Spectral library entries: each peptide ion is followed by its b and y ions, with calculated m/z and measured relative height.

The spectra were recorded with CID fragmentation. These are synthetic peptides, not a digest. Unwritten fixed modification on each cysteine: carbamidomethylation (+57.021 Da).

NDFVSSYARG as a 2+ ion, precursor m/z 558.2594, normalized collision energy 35
pic 230.077 / 10 = b2 | pic 232.140 / 3 = y2 | pic 303.178 / 6 = y3 | pic 377.146 / 57 = b3 |
pic 443.725 / 3 = y8++ | pic 466.241 / 11 = y4 | pic 476.214 / 51 = b4 | pic 501.238 / 2 = y9++ |
pic 520.743 / 32 = b9++ | pic 553.273 / 4 = y5 | pic 640.305 / 100 = y6 | pic 650.278 / 3 = b6 |
pic 739.373 / 49 = y7 | pic 813.341 / 3 = b7 | pic 884.378 / 4 = b8 | pic 886.442 / 26 = y8

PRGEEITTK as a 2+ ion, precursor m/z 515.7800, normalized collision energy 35
pic 147.113 / 5 = y1 | pic 220.616 / 2 = b4++ | pic 231.650 / 2 = y4++ | pic 248.160 / 35 = y2 |
pic 254.161 / 18 = b2 | pic 285.138 / 3 = b5++ | pic 296.171 / 4 = y5++ | pic 311.183 / 3 = b3 |
pic 341.680 / 10 = b6++ | pic 349.208 / 32 = y3 | pic 360.692 / 6 = y6++ | pic 389.203 / 1 = y7++ |
pic 392.203 / 7 = b7++ | pic 440.225 / 42 = b4 | pic 442.727 / 93 = b8++ | pic 462.292 / 80 = y4 |
pic 467.254 / 34 = y8++ | pic 569.268 / 100 = b5 | pic 591.335 / 38 = y5 | pic 682.352 / 80 = b6 |
pic 720.377 / 3 = y6 | pic 777.399 / 35 = y7 | pic 783.400 / 37 = b7 | pic 884.447 / 57 = b8 |
pic 933.500 / 7 = y8

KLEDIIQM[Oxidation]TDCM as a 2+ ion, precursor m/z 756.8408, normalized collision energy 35
pic 310.089 / 11 = y2 | pic 356.716 / 6 = b6++ | pic 371.229 / 6 = b3 | pic 425.116 / 11 = y3 |
pic 494.263 / 11 = b8++ | pic 526.164 / 17 = y4 | pic 544.786 / 6 = b9++ | pic 599.340 / 33 = b5 |
pic 602.300 / 11 = b10++ | pic 673.199 / 61 = y5 | pic 682.315 / 83 = b11++ | pic 712.424 / 100 = b6 |
pic 801.258 / 56 = y6 | pic 840.483 / 33 = b7 | pic 914.342 / 33 = y7 | pic 987.518 / 28 = b8 |
pic 1027.426 / 6 = y8 | pic 1088.566 / 11 = b9 | pic 1203.593 / 22 = b10

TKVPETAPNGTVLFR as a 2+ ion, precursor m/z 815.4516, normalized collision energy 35
pic 329.218 / 8 = b3 | pic 412.729 / 1 = b8++ | pic 435.271 / 1 = y3 | pic 498.261 / 2 = b10++ |
pic 534.340 / 1 = y4 | pic 538.298 / 1 = y10++ | pic 555.314 / 2 = b5 | pic 598.320 / 1 = b12++ |
pic 602.820 / 1 = y11++ | pic 635.388 / 5 = y5 | pic 651.346 / 15 = y12++ | pic 656.361 / 3 = b6 |
pic 692.409 / 7 = y6 | pic 700.880 / 21 = y13++ | pic 727.398 / 7 = b7 | pic 728.396 / 3 = b14++ |
pic 764.928 / 4 = y14++ | pic 806.452 / 100 = y7 | pic 903.505 / 17 = y8 | pic 938.494 / 2 = b9 |
pic 974.542 / 7 = y9 | pic 995.516 / 4 = b10 | pic 1075.589 / 6 = y10 | pic 1096.563 / 4 = b11 |
pic 1195.632 / 1 = b12 | pic 1204.632 / 2 = y11 | pic 1301.685 / 50 = y12 | pic 1400.753 / 6 = y13 |
pic 1455.784 / 2 = b14